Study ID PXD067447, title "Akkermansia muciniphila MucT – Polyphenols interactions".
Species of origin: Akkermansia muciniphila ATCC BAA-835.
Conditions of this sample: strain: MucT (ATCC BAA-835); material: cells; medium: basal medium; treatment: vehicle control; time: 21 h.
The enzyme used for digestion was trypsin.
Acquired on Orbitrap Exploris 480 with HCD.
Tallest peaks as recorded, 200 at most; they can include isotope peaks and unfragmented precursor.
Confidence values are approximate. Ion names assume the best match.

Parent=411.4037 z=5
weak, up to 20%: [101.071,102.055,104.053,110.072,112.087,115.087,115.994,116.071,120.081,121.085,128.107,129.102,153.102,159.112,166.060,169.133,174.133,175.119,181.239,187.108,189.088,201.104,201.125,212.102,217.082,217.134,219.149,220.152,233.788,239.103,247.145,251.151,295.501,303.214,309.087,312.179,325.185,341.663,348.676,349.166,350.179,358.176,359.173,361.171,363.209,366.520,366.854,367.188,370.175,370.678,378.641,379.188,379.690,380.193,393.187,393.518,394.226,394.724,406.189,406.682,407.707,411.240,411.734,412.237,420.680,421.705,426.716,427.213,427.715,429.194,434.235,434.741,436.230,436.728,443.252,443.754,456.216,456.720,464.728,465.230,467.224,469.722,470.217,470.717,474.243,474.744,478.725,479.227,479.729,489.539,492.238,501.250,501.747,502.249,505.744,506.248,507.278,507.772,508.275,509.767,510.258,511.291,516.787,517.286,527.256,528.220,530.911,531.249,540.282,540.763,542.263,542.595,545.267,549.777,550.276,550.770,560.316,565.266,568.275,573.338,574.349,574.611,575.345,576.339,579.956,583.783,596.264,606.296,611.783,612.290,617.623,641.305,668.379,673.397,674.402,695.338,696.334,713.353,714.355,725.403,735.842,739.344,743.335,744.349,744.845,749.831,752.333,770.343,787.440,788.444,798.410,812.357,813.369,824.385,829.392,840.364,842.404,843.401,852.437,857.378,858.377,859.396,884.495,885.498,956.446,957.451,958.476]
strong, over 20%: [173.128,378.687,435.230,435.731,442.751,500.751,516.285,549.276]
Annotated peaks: 175.119 -> y1, 349.166 -> y2, 406.189 -> y3, 350.179 -> y5^2, 233.788 -> y5^3, 378.687 -> y6^2, 435.230 -> y7^2, 500.751 -> y8^2, 549.276 -> y9^2, 366.520 -> y9^3, 606.296 -> y10^2, 744.349 -> y12^2, 542.263 -> y13^3, 579.956 -> y14^3, 187.108 -> b2, 695.338 -> b6, 842.404 -> b7, 421.705 -> b7^2, 956.446 -> b8, 478.725 -> b8^2, 527.256 -> b9^2, 545.267 -> y4-NH3, 341.663 -> y5-NH3^2, 739.344 -> y6-NH3, 370.175 -> y6-NH3^2, 852.437 -> y7-NH3, 426.716 -> y7-NH3^2, 492.238 -> y8-NH3^2, 540.763 -> y9-NH3^2, 735.842 -> y12-NH3^2, 824.385 -> b7-H2O, 469.722 -> b8-H2O^2, 470.217 -> b8-NH3^2, 159.112 -> a2, 189.088 -> int(SE-CO), 212.102 -> int(NP), 217.082 -> int(SE), 251.151 -> int(LH), 359.173 -> int(FNP), 380.193 -> int(ELH), 467.224 -> int(SELH), 528.220 -> int(HEFN), 102.055 -> imm. E, 104.053 -> imm. M, 110.072 -> imm. H, 112.087 -> imm. R-NH3, 120.081 -> imm. F, 121.085 -> imm. F iso1, 366.854 -> y9^3 iso1, 367.188 -> y9^3 iso2, 370.678 -> y6-NH3^2 iso1, 379.188 -> y6^2 iso1, 379.690 -> y6^2 iso2, 435.731 -> y7^2 iso1, 436.230 -> y7^2 iso2, 436.728 -> y7^2 iso3, 470.717 -> b8-NH3^2 iso1, 479.227 -> b8^2 iso1, 479.729 -> b8^2 iso2, 501.250 -> y8^2 iso1, 501.747 -> y8^2 iso2, 502.249 -> y8^2 iso3, 542.595 -> y13^3 iso1, 549.777 -> y9^2 iso1, 550.276 -> y9^2 iso2, 744.845 -> y12^2 iso1, 843.401 -> b7 iso1, 957.451 -> b8 iso1
Top hit: VSELHEFNPMLGHRGC(pam)R (medium)